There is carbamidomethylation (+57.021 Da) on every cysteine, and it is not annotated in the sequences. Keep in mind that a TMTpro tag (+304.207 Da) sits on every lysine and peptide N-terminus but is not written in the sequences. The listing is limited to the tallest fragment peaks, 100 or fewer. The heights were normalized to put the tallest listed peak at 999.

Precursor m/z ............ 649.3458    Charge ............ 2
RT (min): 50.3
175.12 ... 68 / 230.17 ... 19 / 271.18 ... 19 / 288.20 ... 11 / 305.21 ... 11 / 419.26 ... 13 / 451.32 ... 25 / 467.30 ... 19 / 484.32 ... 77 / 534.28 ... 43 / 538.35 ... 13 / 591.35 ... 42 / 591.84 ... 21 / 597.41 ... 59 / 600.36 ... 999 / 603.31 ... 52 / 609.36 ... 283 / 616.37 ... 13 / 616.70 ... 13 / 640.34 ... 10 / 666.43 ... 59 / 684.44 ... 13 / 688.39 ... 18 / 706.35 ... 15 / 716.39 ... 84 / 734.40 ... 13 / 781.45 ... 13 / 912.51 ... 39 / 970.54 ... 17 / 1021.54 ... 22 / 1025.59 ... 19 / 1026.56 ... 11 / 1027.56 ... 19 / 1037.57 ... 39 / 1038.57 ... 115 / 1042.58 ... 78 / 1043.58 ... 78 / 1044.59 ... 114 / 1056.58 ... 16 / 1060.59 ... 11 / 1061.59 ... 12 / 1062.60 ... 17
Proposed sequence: NDS(+79.97)LPVLR
Reliability: 99%
Mods: phosphorylation on S3
Monoisotopic mass: 1296.6764 Da
Matched intensity: 61%
Source protein: Isoform 5 of Mitochondrial fission factor (MFF, Q9GZY8-5)
Location: 144-151
Taxon: Homo sapiens
Residues whose order the peaks leave open: P5-V6
Explained peaks:
y1	175.12
y2-NH3	271.18
y2	288.20
tag ion	305.21
b1	419.26
y4-NH3	467.30
y4	484.32
b2	534.28
y5	597.41
precursor-H3PO4++	600.36
b3-H3PO4	603.31
precursor-H2O++	640.34
y6-H3PO4	666.43
b4-H3PO4	716.39
y7-H3PO4	781.45
b6-H3PO4	912.51
b7-H3PO4	1025.59

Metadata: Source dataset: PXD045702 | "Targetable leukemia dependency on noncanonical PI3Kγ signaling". Organism of origin: Homo sapiens. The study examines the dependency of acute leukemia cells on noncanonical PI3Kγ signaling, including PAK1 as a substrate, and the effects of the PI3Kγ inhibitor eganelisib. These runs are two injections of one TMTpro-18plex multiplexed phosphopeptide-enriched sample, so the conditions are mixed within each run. Recorded for this sample: extract: phosphopeptide enrichment (Fe-NTA). Digest: trypsin. Tandem mass spectra were obtained on Orbitrap Fusion Lumos by means of HCD fragmentation.